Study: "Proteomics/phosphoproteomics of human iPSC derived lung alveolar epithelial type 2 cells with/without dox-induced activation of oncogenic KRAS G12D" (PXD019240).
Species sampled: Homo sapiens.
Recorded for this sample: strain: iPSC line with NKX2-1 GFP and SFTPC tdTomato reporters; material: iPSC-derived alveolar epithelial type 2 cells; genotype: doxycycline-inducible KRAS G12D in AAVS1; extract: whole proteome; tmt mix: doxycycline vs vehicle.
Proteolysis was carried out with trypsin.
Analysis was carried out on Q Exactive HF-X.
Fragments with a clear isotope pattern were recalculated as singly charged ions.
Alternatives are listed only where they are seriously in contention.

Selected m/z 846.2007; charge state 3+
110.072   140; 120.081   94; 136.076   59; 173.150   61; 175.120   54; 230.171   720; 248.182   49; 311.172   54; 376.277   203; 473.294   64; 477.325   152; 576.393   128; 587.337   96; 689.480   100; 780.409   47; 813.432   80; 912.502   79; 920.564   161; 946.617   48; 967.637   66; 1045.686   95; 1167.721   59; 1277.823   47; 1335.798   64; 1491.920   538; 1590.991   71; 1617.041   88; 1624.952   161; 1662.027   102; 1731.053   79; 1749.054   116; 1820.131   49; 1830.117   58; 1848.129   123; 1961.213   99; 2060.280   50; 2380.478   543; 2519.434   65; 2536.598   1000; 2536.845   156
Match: [TMT6plex]-AFK[TMT6plex]DK[TMT6plex]VDVASVIVTK[TMT6plex]
Probability correct: 0.99
Molecular formula: C106[13C]16H206N22[15N]4O30 | Calculated mass: 2535.5811 Da | Precursor mass error: -0.3 ppm | Cleavages seen: 10 of 14 | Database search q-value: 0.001 | Species: Homo sapiens
Annotation: {"120.081": "F immonium", "230.171": "whole tag", "376.277": "y1+", "477.325": "y2+", "576.393": "y3+", "689.480": "y4+", "920.564": "b4+", "946.617": "y7+", "1045.686": "y8+", "1277.823": "b5+", "1491.920": "b7+", "1590.991": "b8+", "1617.041": "y11+", "1662.027": "b9+", "1731.053": "b10-H2O+", "1749.054": "b10+", "1820.131": "a11+", "1830.117": "b11-H2O+", "1848.129": "b11+", "1961.213": "b12+", "2060.280": "b13+", "2536.598": "p+"}